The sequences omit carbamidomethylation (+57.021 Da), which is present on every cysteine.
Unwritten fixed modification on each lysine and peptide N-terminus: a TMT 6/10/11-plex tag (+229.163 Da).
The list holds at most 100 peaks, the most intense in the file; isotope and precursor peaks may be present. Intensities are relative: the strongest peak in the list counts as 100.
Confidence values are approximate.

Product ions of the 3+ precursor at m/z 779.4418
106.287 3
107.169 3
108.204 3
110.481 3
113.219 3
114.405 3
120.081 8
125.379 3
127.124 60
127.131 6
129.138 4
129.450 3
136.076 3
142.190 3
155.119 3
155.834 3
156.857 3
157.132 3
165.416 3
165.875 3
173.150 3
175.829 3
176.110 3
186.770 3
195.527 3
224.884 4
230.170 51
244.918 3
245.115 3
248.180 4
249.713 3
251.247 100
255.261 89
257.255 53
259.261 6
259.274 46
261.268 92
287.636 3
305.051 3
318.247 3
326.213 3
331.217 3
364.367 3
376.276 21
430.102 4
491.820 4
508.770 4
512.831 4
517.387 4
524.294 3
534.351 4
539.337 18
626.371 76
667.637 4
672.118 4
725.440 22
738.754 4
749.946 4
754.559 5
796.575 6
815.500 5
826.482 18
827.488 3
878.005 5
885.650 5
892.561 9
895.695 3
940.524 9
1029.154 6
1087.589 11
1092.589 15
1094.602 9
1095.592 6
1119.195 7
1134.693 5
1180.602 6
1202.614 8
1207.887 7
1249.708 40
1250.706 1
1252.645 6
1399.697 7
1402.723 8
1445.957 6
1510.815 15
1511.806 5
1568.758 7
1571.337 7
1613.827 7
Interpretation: TKFGIEDFNTVSYK - very strong, 99%
Modifications: only the fixed ones
Formula: C100[13C]12H173N20[15N]3O30
Bond coverage: 10 of 13
Source protein: EF-hand domain-containing family member C2 (MGAL_10B086786, A0A8B6FB46)
Protein's organism: Mytilus galloprovincialis
Fragment assignments:
  626.371 y3
  127.124 tag reporter
  230.170 intact tag
  1249.708 b7
  725.440 y4
  376.276 y1
  539.337 y2
  826.482 y5
  1510.815 b9
  1087.589 y7
  892.561 b4
  940.524 y6
  1202.614 y8
  120.081 F immonium
  127.131 tag reporter
  1511.806 b9+i
  1134.693 b6
  129.138 tag reporter
  331.217 b1
  827.488 y5+i
  136.076 Y immonium
  1250.706 b7+i

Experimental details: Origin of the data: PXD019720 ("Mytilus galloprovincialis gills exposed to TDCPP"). This one is from Mytilus galloprovincialis. Recorded for this sample: run type: fraction series; material: gills; mixed conditions: control, solvent control (acetone) and TDCPP 10 µg/L at 7 and 28 days; extract: high pH reversed-phase peptide fraction; fraction: fraction 7. Peptides were generated by digestion with trypsin. MS instrument: LTQ Orbitrap Elite.